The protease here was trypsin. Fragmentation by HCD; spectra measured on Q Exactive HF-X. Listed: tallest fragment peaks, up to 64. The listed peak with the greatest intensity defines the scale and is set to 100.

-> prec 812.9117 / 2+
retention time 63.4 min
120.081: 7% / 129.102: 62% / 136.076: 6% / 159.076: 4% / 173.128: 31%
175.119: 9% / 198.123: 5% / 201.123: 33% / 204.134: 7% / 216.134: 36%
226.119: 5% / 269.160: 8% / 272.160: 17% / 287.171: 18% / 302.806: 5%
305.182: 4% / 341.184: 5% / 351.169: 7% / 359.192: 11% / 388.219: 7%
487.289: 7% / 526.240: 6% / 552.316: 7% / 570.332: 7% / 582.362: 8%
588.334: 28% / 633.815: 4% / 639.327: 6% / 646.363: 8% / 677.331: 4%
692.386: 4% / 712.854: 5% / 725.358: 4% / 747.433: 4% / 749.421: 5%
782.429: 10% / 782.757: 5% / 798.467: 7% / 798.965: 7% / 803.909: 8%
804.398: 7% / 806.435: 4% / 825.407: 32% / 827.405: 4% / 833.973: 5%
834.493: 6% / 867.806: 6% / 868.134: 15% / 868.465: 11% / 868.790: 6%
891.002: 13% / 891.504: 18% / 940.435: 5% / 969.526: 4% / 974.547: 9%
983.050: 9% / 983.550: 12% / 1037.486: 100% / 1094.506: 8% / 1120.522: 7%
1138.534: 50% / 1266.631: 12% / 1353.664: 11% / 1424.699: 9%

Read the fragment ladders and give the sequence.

The neutral mass is 1623.809 Da for the 2+ precursor at m/z 812.9117.

From the C-terminus, the y series, with water plus one proton (19.018) as its origin:
y1 175.119: +156.101 = R
y ion 526.240: +351.121 = a gap, left open
y ion 639.327: +113.087 = L/I
y ion 825.407: +186.080 = W
y ion 940.435: +115.028 = D
y ion 1037.486: +97.051 = P
y ion 1138.534: +101.048 = T
y ion 1266.631: +128.097 = K
y ion 1353.664: +87.033 = S
y ion 1424.699: +71.035 = A
Whole peptide (MH+) minus the last y ion: 200.12 = a gap (could be L/I + S, or T + V, in either order)

Beginning at a proton (1.007), read the b ions from the N-terminus:
b2 201.123: +200.116 = a gap (could be L/I + S, or T + V, in either order)
b3 272.160: +71.037 = A
b4 359.192: +87.032 = S
b5 487.289: +128.097 = K
b6 588.334: +101.045 = T

Result: (200.116 Da)ASKTPDWL(351.121 Da)R, incomplete where a mass is shown. L stands for leucine or isoleucine, which have the same mass.

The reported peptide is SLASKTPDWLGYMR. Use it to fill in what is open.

SL weighs 200.116, for the gap of 200.116.
GYM weighs 351.125, for the gap of 351.121.
Whole peptide: calculated 1623.808 Da, measured 1623.809.

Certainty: 99%
Assigned peaks: 136.076 [immonium Y], 159.076 [int(AS)], 173.128 [a2], 175.119 [y1], 198.123 [int(SK-H2O)], 201.123 [b2], 216.134 [int(SK)], 269.160 [int(ASK-H2O)], 272.160 [b3], 287.171 [int(ASK)], 341.184 [b4-H2O], 359.192 [b4], 388.219 [int(ASKT)], 487.289 [b5], 526.240 [y4], 588.334 [b6], 633.815 [y10++], 639.327 [y5], 677.331 [y11++], 712.854 [y12++], 803.909 [p-H2O++], 804.398 [p-NH3++], 825.407 [y6], 940.435 [y7], 1037.486 [y8], 1120.522 [y9-H2O], 1138.534 [y9], 1266.631 [y10], 1353.664 [y11], 1424.699 [y12]